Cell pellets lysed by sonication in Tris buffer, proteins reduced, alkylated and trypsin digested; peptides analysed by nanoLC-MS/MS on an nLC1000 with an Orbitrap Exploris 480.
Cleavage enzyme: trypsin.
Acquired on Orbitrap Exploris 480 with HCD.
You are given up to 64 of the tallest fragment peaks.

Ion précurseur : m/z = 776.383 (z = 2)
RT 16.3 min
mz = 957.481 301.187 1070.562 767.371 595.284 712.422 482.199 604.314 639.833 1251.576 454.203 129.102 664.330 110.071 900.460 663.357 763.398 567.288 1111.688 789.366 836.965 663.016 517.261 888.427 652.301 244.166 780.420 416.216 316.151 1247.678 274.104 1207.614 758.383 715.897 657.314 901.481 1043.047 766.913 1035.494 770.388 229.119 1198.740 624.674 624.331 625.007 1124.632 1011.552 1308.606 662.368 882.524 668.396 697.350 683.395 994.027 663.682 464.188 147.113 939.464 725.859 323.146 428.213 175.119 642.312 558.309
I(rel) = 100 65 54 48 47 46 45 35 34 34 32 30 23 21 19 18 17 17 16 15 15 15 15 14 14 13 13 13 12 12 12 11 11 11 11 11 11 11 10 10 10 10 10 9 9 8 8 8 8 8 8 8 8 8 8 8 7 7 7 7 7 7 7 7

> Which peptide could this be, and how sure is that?
TGDAHLGHVFTDGPK, secure

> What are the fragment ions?
110.071,H immonium
129.102,y1-H2O
147.113,y1
244.166,y2
274.104,b3
301.187,y3
416.216,y4
454.203,a5
464.188,b5-H2O
482.199,b5
517.261,y5
567.288,a6
595.284,b6
604.314,y11^2+
639.833,y12^2+
652.301,b7
664.330,y6
697.350,y13^2+
725.859,y14^2+
763.398,y7
767.371,precursor-H2O^2+
789.366,b8
888.427,b9
900.460,y8
939.464,y9-H2O
957.481,y9
1035.494,b10
1070.562,y10
1207.614,y11
1251.576,b12
1308.606,b13

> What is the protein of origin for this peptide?
Multifunctional fusion protein (msrB, B2UQK3), residues 315 to 329.